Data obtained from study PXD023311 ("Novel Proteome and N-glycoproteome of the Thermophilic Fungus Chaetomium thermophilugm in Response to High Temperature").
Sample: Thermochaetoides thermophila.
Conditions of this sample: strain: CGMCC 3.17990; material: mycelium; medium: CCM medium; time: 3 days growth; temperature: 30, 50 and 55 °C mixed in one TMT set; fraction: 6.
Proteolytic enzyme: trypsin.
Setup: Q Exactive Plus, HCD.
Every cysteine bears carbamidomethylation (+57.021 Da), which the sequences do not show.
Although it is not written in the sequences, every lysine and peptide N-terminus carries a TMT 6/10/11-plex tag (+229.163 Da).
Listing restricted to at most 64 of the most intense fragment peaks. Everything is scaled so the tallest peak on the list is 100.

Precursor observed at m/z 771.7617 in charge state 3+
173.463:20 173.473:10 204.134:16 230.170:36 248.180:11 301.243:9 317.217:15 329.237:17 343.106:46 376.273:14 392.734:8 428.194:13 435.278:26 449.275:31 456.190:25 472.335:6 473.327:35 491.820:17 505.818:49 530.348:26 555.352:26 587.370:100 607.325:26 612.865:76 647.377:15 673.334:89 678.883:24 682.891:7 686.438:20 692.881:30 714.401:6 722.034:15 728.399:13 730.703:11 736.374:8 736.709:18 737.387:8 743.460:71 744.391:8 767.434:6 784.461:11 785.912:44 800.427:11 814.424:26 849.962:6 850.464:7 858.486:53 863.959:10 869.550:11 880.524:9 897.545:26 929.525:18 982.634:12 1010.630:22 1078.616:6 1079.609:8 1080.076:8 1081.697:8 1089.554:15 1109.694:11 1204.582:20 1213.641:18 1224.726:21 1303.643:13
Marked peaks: 376.27 y1, 473.33 y2, 530.35 y3, 587.37 y4, 686.44 y5, 743.46 y6, 858.49 y7, 929.53 y8, 1089.55 y9, 1204.58 y10, 1303.64 y11, 784.46 b5, 392.73 b5(2+), 897.55 b6, 449.28 b6(2+), 1010.63 b7, 505.82 b7(2+), 1109.69 b8, 555.35 b8(2+), 1224.73 b9, 612.87 b9(2+), 692.88 b10(2+), 728.40 b11(2+), 785.91 b12(2+), 814.42 b13(2+), 863.96 b14(2+), 767.43 b5-NH3, 880.52 b6-NH3, 869.55 a6, 982.63 a7, 1081.70 a8, 230.17 tag ion
Rank 1: RVQGNLIVDCAN[+0.9840]GVGGPK
Confidence: 98%
Chemical formula: C93[13C]8H171N27[15N]2O30S; Error: -1.9 ppm; Cleavages seen: 13 of 17; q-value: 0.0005; Source protein: Phosphoacetylglucosamine mutase (CTHT_0052760, G0SDR9); Residues: 209-226; Protein's organism: Chaetomium thermophilum; Measured neutral mass: 2312.263 Da; Residues the ladder does not order: R1-N5